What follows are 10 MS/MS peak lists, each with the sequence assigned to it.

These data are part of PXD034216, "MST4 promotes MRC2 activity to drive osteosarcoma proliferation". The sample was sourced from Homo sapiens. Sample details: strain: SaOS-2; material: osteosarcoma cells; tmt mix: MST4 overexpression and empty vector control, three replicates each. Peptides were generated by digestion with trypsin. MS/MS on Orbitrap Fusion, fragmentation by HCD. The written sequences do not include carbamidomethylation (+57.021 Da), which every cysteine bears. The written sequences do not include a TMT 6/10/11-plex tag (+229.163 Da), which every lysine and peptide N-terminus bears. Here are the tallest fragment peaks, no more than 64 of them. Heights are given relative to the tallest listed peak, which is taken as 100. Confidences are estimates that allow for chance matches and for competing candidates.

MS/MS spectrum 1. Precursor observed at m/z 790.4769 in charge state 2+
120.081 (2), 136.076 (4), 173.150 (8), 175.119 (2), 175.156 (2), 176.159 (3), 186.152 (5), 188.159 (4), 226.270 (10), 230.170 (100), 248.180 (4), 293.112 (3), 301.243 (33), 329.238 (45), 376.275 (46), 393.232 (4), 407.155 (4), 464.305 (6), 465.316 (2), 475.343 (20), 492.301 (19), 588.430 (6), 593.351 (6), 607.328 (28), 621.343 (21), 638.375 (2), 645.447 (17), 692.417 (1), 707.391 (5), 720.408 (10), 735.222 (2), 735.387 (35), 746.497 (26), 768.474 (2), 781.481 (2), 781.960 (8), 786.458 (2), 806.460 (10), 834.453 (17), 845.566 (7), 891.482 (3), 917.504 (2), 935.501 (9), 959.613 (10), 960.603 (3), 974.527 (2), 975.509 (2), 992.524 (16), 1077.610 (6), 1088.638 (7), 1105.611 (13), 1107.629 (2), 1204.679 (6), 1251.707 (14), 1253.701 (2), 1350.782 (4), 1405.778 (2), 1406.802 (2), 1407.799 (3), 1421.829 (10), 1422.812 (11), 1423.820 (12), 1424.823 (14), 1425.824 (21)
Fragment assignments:
  376.275 y1 +K
  475.343 y2 +V
  588.430 y3 +L
  645.447 y4 +G
  746.497 y5 +T
  845.566 y6 +V
  959.613 y7 +N
  1088.638 y8 +E
  1251.707 y9 +Y
  329.238 b1 +V
  492.301 b2 +Y
  621.343 b3 +E
  735.387 b4 +N
  834.453 b5 +V
  935.501 b6 +T
  992.524 b7 +G
  1105.611 b8 +L
  1204.679 b9 +V
  975.509 b7-NH3
  301.243 a1
  464.305 a2
  593.351 a3
  707.391 a4
  806.460 a5
  1077.610 a8
  781.960 parent-NH3++
  293.112 internal YE
  407.155 internal YEN
  136.076 Y immonium
  230.170 tag ion
Peptide call: VYENVTGLVK
ID confidence: 99%
Precursor mass error: +0.4 ppm; Bond coverage: 9 of 9; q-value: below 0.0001

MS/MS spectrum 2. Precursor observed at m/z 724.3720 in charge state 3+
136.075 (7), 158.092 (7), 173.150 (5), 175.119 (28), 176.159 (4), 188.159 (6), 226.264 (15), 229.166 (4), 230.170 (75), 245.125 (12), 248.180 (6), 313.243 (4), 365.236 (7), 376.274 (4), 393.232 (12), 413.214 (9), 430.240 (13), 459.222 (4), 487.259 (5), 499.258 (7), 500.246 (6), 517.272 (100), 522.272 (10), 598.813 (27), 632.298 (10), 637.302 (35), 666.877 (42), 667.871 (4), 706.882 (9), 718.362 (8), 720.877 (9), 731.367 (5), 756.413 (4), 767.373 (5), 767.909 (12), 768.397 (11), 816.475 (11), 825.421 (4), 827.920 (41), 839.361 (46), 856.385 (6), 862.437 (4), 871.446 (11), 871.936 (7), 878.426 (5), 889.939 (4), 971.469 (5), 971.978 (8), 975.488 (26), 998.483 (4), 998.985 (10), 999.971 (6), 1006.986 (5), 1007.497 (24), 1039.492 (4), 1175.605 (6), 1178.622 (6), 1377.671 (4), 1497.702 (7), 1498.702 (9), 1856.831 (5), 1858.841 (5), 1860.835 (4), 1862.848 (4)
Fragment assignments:
  175.119 y1 +R
  430.240 y4 +PAS
  517.272 y5 +S
  632.298 y6 +D
  731.367 y7 +V
  975.488 y9 +PF
  666.877 y10++ +K
  767.909 y12++ +SD
  825.421 y13++ +D
  889.939 y14++ +E
  393.232 b1 +Y
  522.272 b2 +E
  637.302 b3 +D
  839.361 b5 +SD
  598.813 b6++ +K
  720.877 b8++ +PF
  827.920 b10++ +VD
  158.092 y1-NH3
  245.125 y2-NH3
  413.214 y4-NH3
  499.258 y5-H2O
  500.246 y5-NH3
  862.437 b11-H2O++
  365.236 a1
  718.362 parent-H2O+++
  459.222 internal PFVD
  136.075 Y immonium
  230.170 tag ion
Peptide call: YEDSDKPFVDSPASR
ID confidence: 99%
Precursor mass error: -0.3 ppm; Bond coverage: 10 of 14; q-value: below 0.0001

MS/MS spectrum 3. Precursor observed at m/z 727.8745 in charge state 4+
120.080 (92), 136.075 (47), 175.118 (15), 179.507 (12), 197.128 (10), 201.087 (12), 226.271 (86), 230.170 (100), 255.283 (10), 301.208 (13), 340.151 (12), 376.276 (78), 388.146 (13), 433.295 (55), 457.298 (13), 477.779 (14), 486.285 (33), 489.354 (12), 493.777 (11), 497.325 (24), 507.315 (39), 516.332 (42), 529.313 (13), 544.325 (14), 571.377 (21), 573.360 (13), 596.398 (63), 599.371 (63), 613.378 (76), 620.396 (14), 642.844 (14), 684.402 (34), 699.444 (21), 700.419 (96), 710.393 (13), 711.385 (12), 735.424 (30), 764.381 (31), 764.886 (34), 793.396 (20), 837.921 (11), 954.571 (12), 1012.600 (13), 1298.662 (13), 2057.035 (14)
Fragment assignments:
  376.276 y1 +K
  507.315 y2 +M
  620.396 y3 +L
  735.424 y4 +D
  954.571 b6
  477.779 b6++
  642.844 b9++ +QSD
  764.381 b11++ +QD
  837.921 b12++ +F
  120.080 F immonium
  230.170 tag ion
  764.886 b11++ isotope
Peptide call: FVHLLDQSDQDFQEELDLMK
ID confidence: 90%
Precursor mass error: -1.4 ppm; Bond coverage: 8 of 19; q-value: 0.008

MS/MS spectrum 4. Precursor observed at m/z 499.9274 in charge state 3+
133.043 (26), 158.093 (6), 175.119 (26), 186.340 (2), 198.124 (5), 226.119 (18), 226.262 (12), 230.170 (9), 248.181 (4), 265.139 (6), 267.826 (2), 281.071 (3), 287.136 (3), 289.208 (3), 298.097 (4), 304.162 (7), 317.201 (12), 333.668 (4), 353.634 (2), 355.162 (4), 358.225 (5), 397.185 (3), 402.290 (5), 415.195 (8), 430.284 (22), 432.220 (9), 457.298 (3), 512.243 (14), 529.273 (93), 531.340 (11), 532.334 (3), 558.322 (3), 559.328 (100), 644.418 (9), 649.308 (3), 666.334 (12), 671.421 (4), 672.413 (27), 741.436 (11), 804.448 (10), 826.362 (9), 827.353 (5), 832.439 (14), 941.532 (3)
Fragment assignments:
  175.119 y1 +R
  304.162 y2 +E
  432.220 y3 +Q
  529.273 y4 +P
  265.139 y4++
  666.334 y5 +H
  333.668 y5++
  826.362 y6 +C
  317.201 b1 +S
  430.284 b2 +L
  559.328 b3 +E
  672.413 b4 +I
  832.439 b5 +C
  158.093 y1-NH3
  287.136 y2-NH3
  415.195 y3-NH3
  512.243 y4-NH3
  649.308 y5-NH3
  289.208 a1
  402.290 a2
  531.340 a3
  644.418 a4
  804.448 a5
  198.124 internal PQ-CO
  226.119 internal PQ
  298.097 internal CH
  355.162 internal PQE
  133.043 C(cam) immonium
  230.170 tag ion
Peptide call: SLEICHPQER
ID confidence: 99%
Precursor mass error: -0.3 ppm; Bond coverage: 9 of 9; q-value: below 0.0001

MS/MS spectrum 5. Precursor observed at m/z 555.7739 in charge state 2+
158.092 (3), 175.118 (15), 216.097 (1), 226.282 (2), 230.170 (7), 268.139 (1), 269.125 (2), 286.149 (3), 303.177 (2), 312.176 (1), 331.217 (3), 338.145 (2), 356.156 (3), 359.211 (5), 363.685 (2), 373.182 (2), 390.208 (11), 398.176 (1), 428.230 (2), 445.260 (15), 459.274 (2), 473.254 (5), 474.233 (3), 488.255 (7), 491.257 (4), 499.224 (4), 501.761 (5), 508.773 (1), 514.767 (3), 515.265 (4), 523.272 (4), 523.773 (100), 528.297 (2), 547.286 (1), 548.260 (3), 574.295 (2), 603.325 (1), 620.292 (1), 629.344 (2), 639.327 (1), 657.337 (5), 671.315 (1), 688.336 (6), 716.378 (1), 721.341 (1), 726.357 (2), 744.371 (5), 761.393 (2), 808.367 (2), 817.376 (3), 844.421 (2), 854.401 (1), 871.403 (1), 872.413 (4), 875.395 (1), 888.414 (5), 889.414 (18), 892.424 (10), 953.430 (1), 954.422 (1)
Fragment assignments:
  175.118 y1 +R
  303.177 y2 +Q
  390.208 y3 +S
  491.257 y4 +T
  359.211 b1 +E
  473.254 b2 +N
  620.292 b3 +M[+15.9949]
  721.341 b4 +T
  808.367 b5 +S
  158.092 y1-NH3
  286.149 y2-NH3
  373.182 y3-NH3
  474.233 y4-NH3
  574.295 y5-CH4SO
  688.336 y6-CH4SO
  657.337 b4-CH4SO
  744.371 b5-CH4SO
  331.217 a1
  445.260 a2
  523.773 parent-CH4SO++
  230.170 tag ion
Peptide call: ENM[+15.9949]TSQR
ID confidence: 99%
Precursor mass error: -0.5 ppm; Bond coverage: 6 of 6; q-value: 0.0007

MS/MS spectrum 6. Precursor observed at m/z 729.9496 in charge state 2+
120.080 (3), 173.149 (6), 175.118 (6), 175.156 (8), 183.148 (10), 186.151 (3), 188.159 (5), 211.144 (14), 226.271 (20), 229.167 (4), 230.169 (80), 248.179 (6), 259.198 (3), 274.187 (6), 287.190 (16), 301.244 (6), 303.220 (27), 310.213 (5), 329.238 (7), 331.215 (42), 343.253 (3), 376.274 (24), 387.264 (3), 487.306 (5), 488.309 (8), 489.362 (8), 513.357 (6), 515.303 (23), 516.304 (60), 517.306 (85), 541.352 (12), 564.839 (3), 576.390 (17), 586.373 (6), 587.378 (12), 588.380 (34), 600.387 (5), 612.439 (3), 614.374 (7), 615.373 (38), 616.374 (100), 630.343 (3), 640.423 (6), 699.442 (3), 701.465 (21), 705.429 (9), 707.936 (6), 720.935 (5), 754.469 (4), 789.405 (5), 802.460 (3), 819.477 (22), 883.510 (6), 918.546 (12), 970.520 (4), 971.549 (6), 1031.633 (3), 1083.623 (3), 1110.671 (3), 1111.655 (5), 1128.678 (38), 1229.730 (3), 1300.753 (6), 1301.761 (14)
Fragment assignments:
  376.274 y1 +K
  489.362 y2 +L
  576.390 y3 +S
  705.429 y4 +E
  819.477 y5 +N
  918.546 y6 +V
  1031.633 y7 +L
  1128.678 y8 +P
  564.839 y8++
  331.215 b1 +T
  541.352 b3 +PL
  640.423 b4 +V
  754.469 b5 +N
  883.510 b6 +E
  1083.623 b8 +SL
  802.460 y5-NH3
  1110.671 y8-H2O
  1111.655 y8-NH3
  303.220 a1
  513.357 a3
  720.935 parent-H2O++
  310.213 internal PLV
  230.169 tag ion
Peptide call: TPLVNESLK
ID confidence: 99%
Precursor mass error: -0.9 ppm; Bond coverage: 8 of 8; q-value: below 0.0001

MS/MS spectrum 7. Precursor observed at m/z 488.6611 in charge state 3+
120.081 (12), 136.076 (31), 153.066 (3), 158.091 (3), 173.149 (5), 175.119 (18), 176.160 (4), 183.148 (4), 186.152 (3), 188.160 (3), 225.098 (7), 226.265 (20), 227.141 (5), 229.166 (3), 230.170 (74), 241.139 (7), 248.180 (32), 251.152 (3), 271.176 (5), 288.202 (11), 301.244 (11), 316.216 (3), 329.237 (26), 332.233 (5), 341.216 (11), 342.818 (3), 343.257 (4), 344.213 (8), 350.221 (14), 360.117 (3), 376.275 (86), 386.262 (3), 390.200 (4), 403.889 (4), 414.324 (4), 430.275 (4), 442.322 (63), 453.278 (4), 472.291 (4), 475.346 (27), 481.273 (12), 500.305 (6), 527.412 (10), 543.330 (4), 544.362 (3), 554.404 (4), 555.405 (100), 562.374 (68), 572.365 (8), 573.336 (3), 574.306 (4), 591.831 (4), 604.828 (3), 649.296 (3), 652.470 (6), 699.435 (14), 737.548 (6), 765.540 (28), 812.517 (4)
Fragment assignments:
  376.275 y1 +K
  475.346 y2 +V
  562.374 y3 +S
  699.435 y4 +H
  350.221 y4++
  812.517 y5 +L
  329.237 b1 +V
  442.322 b2 +L
  555.405 b3 +I
  765.540 b5 +PL
  544.362 y3-H2O
  341.216 y4-H2O++
  301.244 a1
  414.324 a2
  527.412 a3
  737.548 a5
  225.098 internal HS
  251.152 internal LH
  230.170 tag ion
Peptide call: VLIPLHSVK
ID confidence: 99%
Precursor mass error: -1.8 ppm; Bond coverage: 8 of 8; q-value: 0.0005

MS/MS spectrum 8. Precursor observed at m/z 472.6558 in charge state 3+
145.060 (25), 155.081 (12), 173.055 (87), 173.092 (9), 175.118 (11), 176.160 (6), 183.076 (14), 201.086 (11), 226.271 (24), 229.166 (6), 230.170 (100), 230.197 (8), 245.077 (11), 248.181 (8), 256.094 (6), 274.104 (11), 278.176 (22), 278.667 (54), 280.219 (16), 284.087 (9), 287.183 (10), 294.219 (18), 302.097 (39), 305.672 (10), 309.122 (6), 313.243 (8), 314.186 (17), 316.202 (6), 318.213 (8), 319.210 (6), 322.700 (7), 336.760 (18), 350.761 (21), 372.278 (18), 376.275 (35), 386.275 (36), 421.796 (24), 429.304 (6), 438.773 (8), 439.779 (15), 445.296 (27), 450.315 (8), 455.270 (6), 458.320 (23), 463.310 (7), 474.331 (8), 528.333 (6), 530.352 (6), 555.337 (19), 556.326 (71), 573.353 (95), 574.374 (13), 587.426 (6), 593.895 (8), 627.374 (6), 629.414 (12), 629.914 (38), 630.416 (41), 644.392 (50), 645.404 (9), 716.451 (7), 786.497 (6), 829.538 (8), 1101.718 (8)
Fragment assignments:
  376.275 y1 +K
  574.374 y3 +TP
  645.404 y4 +A
  716.451 y5 +A
  829.538 y6 +L
  587.426 b1 +K
  294.219 b1++
  350.761 b2++ +L
  386.275 b3++ +A
  421.796 b4++ +A
  463.310 b5-H2O++
  230.170 tag ion
Peptide call: KLAATPK
ID confidence: 90%
Precursor mass error: -1.7 ppm; Bond coverage: 5 of 6; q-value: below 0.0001

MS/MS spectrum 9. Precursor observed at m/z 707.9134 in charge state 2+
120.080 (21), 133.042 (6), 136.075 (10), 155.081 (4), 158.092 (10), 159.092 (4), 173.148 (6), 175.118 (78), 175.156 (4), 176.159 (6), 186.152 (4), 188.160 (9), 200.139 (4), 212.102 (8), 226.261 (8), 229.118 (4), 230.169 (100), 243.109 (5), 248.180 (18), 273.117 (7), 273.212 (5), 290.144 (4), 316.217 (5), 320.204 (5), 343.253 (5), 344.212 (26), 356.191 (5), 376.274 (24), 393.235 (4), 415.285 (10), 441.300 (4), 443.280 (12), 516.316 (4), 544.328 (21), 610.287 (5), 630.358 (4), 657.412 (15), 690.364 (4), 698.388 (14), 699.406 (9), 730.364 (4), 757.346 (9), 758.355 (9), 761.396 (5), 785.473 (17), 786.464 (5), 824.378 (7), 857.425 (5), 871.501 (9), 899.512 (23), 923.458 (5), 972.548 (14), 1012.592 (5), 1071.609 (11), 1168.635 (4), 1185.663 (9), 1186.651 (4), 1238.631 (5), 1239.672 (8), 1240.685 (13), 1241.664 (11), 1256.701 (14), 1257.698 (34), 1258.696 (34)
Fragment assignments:
  175.118 y1 +R
  290.144 y2 +D
  516.316 y4 +II
  630.358 y5 +N
  871.501 y7 +LQ
  972.548 y8 +T
  1071.609 y9 +V
  344.212 b1 +N
  443.280 b2 +V
  544.328 b3 +T
  657.412 b4 +L
  785.473 b5 +Q
  899.512 b6 +N
  1012.592 b7 +I
  158.092 y1-NH3
  273.117 y2-NH3
  316.217 a1
  415.285 a2
  699.406 parent-NH3++
  356.191 internal LQN
  230.169 tag ion
Peptide call: NVTLQNIIDR
ID confidence: 99%
Precursor mass error: -1.4 ppm; Bond coverage: 9 of 9; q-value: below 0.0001

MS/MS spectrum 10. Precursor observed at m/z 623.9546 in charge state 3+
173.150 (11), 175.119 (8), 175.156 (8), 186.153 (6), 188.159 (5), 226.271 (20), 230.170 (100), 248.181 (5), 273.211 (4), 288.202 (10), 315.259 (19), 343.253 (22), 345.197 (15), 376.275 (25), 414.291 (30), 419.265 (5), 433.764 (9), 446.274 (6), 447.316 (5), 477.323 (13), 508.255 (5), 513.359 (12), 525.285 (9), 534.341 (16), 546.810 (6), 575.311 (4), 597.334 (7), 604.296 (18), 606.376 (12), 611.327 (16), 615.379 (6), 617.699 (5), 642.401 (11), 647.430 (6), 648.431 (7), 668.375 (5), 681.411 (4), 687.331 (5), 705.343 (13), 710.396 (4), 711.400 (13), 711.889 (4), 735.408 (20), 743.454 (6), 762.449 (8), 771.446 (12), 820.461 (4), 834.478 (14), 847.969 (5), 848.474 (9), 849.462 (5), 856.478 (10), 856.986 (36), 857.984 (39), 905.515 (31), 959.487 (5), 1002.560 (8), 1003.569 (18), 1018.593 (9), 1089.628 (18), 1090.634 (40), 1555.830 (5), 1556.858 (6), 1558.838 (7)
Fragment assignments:
  175.119 y1 +R
  288.202 y2 +L
  446.274 y4 +SA
  575.311 y5 +E
  604.296 b3 +MQD
  705.343 b4 +T
  687.331 b4-H2O
  230.170 tag ion
Peptide call: MQDTMEENSESALR
ID confidence: 90%
Precursor mass error: -1.5 ppm; Bond coverage: 6 of 13; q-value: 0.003